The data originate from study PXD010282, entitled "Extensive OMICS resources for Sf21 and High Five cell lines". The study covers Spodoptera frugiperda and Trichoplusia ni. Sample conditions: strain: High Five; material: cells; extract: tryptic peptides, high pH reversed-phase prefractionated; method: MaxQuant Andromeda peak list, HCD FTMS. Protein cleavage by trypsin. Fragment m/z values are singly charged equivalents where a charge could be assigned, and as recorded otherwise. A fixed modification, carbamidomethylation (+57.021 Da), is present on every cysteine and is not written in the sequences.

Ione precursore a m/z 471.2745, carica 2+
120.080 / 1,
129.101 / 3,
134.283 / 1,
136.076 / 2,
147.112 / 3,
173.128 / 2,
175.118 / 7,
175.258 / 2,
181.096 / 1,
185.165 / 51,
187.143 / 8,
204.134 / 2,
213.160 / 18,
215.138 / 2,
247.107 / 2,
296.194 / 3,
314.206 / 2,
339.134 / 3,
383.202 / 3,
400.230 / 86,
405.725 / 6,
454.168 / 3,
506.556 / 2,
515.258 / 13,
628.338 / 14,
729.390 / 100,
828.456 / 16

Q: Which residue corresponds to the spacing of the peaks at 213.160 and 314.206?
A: With a residue mass of 101.048, threonine (T) matches the gap of 101.046.

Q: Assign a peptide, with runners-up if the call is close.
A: IVTLDPQR, probability 99%

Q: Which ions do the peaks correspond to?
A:
| m/z | ion |
|---|---|
| 175.118 | y1 |
| 185.165 | a2 |
| 187.143 | internal TL-CO |
| 213.160 | b2 |
| 215.138 | internal TL |
| 296.194 | b3-H2O |
| 314.206 | b3 |
| 383.202 | y3-NH3 |
| 400.230 | y3 |
| 405.725 | y7-H2O^2 |
| 515.258 | y4 |
| 628.338 | y5 |
| 729.390 | y6 |
| 828.456 | y7 |

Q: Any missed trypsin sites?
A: Zero missed sites.

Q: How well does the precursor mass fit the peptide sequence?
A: The calculated m/z is 471.2744, so the error is +0.3 ppm.

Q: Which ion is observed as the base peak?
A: What appears at m/z 729.390 is y6, namely the last 6 residues (TLDPQR), charge 1+.